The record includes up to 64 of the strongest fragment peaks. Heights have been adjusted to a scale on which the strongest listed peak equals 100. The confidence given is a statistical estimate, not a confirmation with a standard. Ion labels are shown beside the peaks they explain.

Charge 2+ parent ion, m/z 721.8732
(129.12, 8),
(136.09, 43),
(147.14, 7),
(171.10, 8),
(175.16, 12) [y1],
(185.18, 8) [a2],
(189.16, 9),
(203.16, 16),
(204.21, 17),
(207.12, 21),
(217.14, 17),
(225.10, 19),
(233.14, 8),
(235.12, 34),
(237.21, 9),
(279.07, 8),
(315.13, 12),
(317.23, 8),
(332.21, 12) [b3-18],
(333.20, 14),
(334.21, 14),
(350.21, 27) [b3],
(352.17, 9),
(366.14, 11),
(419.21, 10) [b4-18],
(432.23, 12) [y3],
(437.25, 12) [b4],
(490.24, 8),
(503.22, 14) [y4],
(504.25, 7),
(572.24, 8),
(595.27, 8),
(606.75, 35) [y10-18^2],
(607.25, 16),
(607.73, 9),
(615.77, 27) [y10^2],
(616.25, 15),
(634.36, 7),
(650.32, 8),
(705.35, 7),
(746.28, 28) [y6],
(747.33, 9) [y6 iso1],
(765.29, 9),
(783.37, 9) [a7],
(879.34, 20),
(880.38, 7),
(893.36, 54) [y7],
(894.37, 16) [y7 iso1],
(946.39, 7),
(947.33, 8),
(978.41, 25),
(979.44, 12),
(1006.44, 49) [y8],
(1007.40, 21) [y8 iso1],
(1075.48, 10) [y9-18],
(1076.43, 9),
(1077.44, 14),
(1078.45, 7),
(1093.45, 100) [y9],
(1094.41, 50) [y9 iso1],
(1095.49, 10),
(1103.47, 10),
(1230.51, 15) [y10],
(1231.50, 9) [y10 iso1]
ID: LVHSLFNEAQER
Confidence: confident, 99%
Modifications: none; Calculated mass: 1441.7314 Da; Intensity explained: 51%; Cleavages seen: 8 of 11; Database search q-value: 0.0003; Observed mass: 1441.732 Da; Stretches of unproven order: L1-V2, N7-E8, Q10-E11

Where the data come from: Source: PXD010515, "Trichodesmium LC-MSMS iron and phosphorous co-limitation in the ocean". Species: Trichodesmium erythraeum IMS101. Proteins extracted, embedded in polyacrylamide tube gel, reduced, alkylated, trypsin digested, peptides extracted; label-free LC-MS/MS on Orbitrap Fusion. Sample details: strain: IMS101. The enzyme used for digestion was trypsin. The experiment used Orbitrap Fusion as its mass spectrometer. Low-resolution MS/MS; allow 0.5 m/z on fragment masses.